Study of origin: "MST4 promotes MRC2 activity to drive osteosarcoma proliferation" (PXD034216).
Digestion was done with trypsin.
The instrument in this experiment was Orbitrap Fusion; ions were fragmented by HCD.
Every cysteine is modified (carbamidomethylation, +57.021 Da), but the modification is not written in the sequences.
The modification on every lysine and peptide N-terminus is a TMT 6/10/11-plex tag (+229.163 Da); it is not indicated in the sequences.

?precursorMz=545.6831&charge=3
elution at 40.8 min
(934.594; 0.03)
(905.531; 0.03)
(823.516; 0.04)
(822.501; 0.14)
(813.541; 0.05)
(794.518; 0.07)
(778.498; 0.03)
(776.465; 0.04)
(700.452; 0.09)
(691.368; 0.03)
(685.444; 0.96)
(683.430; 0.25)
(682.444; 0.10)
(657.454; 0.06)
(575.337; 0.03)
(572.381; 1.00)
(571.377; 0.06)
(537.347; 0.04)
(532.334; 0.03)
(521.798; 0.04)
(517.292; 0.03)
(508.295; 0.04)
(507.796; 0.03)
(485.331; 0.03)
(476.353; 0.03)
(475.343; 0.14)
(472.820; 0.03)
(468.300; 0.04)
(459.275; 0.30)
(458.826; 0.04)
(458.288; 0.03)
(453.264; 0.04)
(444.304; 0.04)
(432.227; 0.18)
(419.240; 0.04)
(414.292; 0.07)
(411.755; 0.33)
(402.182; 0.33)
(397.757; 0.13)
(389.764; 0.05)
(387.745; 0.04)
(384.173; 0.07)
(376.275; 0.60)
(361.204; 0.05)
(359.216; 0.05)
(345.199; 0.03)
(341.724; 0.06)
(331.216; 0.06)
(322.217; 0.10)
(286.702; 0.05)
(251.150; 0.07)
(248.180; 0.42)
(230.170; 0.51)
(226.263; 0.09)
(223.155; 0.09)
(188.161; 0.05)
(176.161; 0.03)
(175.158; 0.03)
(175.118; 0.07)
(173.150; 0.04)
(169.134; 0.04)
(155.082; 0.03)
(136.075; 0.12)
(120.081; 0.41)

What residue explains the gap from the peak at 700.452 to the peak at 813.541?
Here the gap is 113.089, a match for leucine or isoleucine (L/I) with its residue mass of 113.084.

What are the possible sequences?
TQILHIQPVK (0.99)

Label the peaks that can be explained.
* 230.170 = intact tag
* 286.702 = y3 2+
* 331.216 = b1
* 376.275 = y1
* 411.755 = b5 2+
* 459.275 = b2
* 468.300 = b6 2+
* 475.343 = y2
* 657.454 = a4
* 682.444 = y4-H2O
* 683.430 = y4-NH3
* 685.444 = b4
* 700.452 = y4
* 813.541 = y5
* 822.501 = b5

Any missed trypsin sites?
No site was missed.

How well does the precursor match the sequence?
-0.6 ppm, based on a calculated m/z of 545.6834.